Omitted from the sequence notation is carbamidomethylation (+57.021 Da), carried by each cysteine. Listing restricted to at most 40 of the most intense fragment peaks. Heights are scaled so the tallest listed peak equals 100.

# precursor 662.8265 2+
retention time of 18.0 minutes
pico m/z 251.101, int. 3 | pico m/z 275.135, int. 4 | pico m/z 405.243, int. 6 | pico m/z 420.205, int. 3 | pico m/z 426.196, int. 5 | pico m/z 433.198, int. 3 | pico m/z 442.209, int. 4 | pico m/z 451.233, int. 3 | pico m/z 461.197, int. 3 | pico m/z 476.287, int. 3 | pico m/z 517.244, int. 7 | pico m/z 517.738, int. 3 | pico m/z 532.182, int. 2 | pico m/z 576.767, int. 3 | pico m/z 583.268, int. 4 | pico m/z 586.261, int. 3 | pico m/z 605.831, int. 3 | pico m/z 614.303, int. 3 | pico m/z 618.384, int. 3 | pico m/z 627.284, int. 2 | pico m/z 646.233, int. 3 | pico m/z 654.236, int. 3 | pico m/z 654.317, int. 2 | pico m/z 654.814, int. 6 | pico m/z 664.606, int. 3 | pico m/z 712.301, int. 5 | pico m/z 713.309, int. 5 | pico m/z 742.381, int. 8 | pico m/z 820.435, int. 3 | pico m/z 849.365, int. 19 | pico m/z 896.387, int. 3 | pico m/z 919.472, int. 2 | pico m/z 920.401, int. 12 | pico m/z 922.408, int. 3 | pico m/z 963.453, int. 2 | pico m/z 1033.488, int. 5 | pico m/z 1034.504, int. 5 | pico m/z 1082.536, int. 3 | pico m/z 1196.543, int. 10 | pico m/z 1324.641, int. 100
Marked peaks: y3 (420.21), y4 (583.27), y5 (712.30), y6 (849.37), y7 (920.40), y8 (1033.49), y8^2 (517.24), y9 (1196.54), b3 (405.24), b4 (476.29), b6 (742.38), b2-NH3 (275.14), precursor-NH3^2 (654.32), precursor (1324.64)
Top hit: KYLAHEYMNR - 99%
Mods: none; Formula: C59H89N17O16S; Intensity explained: 69%; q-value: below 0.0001; Protein: Methyltransferase (CCNA_01069, A0A0H3C8J9); Protein positions: 220-229; Organism: Caulobacter vibrioides; Measured neutral mass: 1323.638 Da; Residues the ladder does not order: M8-R10

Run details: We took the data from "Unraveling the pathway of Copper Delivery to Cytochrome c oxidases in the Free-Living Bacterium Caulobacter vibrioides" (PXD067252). The origin of the sample is Caulobacter vibrioides NA1000. Recorded for this sample: strain: NA1000; material: whole cells. Protease: trypsin. Instrument for these spectra: timsTOF Pro.